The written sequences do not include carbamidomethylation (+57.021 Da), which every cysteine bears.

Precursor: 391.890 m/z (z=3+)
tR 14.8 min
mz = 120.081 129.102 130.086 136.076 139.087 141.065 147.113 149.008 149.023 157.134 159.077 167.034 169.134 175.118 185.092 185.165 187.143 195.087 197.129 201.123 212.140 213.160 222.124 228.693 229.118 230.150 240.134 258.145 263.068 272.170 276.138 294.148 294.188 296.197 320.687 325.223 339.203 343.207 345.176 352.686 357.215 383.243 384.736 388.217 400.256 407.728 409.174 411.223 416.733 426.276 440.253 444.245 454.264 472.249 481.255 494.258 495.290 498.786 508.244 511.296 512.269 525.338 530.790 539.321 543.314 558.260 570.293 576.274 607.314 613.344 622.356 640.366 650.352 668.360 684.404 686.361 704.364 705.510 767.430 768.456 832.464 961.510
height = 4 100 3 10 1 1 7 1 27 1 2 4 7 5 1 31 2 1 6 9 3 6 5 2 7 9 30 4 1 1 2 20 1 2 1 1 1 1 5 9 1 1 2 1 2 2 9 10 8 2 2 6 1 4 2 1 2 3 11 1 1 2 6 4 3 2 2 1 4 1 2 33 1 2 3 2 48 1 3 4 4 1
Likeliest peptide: IVEKPVVDM[+15.9949]K
Posterior probability: 99%
PTMs: oxidation on M9
Calculated mass: 1172.6475 Da
Explained intensity: 66%
Bonds covered: 9 of 9
Peak annotations:
129.10 y1-H2O
704.36 y6
640.37 y6-CH4SO
185.17 a2
294.15 y2
508.24 y4
411.22 PVVD internal
352.69 y6^2
409.17 y3
230.15 y2-CH4SO
416.73 y7^2
147.11 y1
213.16 b2
530.79 y9^2
444.25 y4-CH4SO
345.18 y3-CH4SO
607.31 y5
832.46 y7
472.25 y8-H2O^2
130.09 y1-NH3
543.31 y5-CH4SO
276.14 y2-H2O
296.20 PVV internal
384.74 y7-CH4SO^2
558.26 PVVDM[+15.9949] internal
481.26 y8^2
407.73 y7-H2O^2
383.24 b7^2
961.51 y8
320.69 y6-CH4SO^2
357.22 VEK internal
325.22 KPV internal
339.20 VEK-H2O internal
454.26 VEKP internal

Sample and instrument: The protein sample was treated with trypsin for digestion. The measurements used Q Exactive HF as the mass spectrometer and HCD for fragmentation.